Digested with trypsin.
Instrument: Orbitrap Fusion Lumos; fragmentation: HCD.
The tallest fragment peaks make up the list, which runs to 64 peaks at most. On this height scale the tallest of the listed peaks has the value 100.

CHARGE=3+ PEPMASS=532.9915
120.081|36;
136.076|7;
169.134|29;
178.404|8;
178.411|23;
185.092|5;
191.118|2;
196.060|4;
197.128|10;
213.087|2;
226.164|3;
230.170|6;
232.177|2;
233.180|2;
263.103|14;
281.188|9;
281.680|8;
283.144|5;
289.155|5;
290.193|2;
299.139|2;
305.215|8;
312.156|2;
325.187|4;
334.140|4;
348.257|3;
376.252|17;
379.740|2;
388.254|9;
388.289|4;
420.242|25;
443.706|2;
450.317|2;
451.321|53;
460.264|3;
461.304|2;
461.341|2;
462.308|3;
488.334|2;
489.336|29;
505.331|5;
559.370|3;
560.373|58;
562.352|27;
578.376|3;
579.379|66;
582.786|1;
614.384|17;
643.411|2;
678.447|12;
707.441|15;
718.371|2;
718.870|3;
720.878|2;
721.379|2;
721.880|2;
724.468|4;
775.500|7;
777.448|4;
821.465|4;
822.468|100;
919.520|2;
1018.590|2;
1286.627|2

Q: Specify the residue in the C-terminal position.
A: Lysine (K)

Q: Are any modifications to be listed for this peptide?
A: Yes. Modification entry: a TMTpro tag on the N-terminus and a TMTpro tag on K9.

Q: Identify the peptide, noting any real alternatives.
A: [TMTpro]-ALAFDPVQK[TMTpro] (almost certain)

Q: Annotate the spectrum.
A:
451.321  y1 +K[TMTpro]
226.164  y1^2+
579.379  y2 +Q
290.193  y2^2+
678.447  y3 +V
775.500  y4 +P
388.254  y4^2+
376.252  b1 +[TMTpro]-A
489.336  b2 +L
560.373  b3 +A
707.441  b4 +F
822.468  b5 +D
919.520  b6 +P
1018.590  b7 +V
562.352  y2-17
281.680  y2-17^2+
379.740  y4-17^2+
348.257  a1
461.341  a2
169.134  int(PV-28)
185.092  int(DP-28)
197.128  int(PV)
213.087  int(DP)
263.103  int(FD)
312.156  int(DPV)
325.187  int(PVQ)
334.140  int(AFD)
120.081  Imm-F
305.215  cleaved tag

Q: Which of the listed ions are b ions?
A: b1, b2, b3, b4, b5, b6 and b7.